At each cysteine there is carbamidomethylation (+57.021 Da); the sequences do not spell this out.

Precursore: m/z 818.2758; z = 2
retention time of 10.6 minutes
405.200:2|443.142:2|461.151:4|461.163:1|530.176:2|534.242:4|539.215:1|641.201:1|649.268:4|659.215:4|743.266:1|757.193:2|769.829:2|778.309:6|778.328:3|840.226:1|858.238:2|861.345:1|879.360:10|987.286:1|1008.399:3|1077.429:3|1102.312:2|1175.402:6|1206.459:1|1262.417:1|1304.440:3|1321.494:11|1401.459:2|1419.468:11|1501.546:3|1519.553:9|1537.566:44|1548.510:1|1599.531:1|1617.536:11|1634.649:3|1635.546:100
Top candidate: SEDES(+79.97)ETEDEEEK
Estimated probability: 0.99
PTMs: phosphorylation on S5; Elemental formula: C59H91N14O38P; Calculated mass: 1634.5356 Da; Precursor mass error: +0.9 ppm; Intensity explained: 71%; Cleavages seen: 10 of 12; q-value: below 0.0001; Source protein: DNA replication licensing factor MCM3 (MCM3, P25205); Protein positions: 668-680; Neutral mass: 1634.537 Da
Explained peaks:
- 1635.546: precursor
- 1419.468: y_11
- 1321.494: y_11-H3PO4
- 879.360: y_7
- 778.309: y_6
- 1175.402: y_9
- 649.268: y_5
- 659.215: b_6-H3PO4
- 534.242: y_4
- 461.151: b_4
- 1077.429: y_9-H3PO4
- 1304.440: y_10
- 1008.399: y_8
- 1102.312: b_9
- 757.193: b_6
- 1401.459: y_11-H2O
- 530.176: b_5-H3PO4
- 405.200: y_3
- 858.238: b_7
- 443.142: b_4-H2O
- 1548.510: y_12
- 539.215: y_9-H3PO4²⁺
- 861.345: y_7-H2O
- 1262.417: b_11-H3PO4
- 840.226: b_7-H2O
- 987.286: b_8
- 1206.459: y_10-H3PO4

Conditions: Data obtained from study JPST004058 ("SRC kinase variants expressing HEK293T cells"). Species sampled: Homo sapiens. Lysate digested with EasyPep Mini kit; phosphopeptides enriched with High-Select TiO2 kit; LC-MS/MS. The sample: strain: HEK293T; material: cell lysate; extract: TiO2 phosphopeptide enrichment; genotype: GFP only (control). For digestion, trypsin was used.